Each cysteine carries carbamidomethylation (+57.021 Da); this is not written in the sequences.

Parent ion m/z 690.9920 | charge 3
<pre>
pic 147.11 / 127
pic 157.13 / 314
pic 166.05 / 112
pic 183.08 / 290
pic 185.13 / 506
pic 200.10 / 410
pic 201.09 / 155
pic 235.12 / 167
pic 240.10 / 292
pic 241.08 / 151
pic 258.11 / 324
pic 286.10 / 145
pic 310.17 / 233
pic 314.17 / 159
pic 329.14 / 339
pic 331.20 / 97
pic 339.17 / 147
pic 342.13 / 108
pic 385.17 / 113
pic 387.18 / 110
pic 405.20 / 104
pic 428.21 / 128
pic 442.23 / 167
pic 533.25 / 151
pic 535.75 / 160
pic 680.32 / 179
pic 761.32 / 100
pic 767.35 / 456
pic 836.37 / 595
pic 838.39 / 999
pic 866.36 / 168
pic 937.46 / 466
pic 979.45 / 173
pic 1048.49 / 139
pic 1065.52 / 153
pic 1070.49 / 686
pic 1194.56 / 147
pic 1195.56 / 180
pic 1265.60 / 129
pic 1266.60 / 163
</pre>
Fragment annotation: y1 +K 147.11, y2 +Y 310.17, y7 836.37, y9 +PH 1070.49, y9^2+ 535.75, b2 +AQ 200.10, b3 +E 329.14, b2-NH3 183.08
Top hit: AQEETIETVPHPADQDYK
Probability: 0.90
Other contenders: -
Elemental formula: C89H135N23O34 | Error: -0.0 ppm | Matched intensity: 29% | Bond coverage: 6 of 17 | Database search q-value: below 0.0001 | Protein match: Poly [ADP-ribose] polymerase (PARP3, A0A671UE98) | Protein's organism: Sparus aurata | Order taken from the database: A1-Q2, E4-V9, P10-H11, P12-D16
Likely co-fragmented peptide: IAEQVASFQEEK, charge 2, m/z 689.85; its peaks: b2 185.13, b3 314.17, y3 405.20, b4 442.23, y4 533.25, y5 680.32, y6 767.35, y7 838.39, y8 937.46, y9 1065.52, y10 1194.56, y11 1265.60

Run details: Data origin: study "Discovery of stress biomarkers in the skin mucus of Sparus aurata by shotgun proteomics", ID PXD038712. Sample origin: Sparus aurata. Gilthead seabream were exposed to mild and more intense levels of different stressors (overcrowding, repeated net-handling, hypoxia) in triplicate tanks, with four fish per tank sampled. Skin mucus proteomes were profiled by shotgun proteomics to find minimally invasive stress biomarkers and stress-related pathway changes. Sample conditions: material: skin mucus; treatment: hypoxia. Digestion: trypsin. Acquisition instrument: Q Exactive.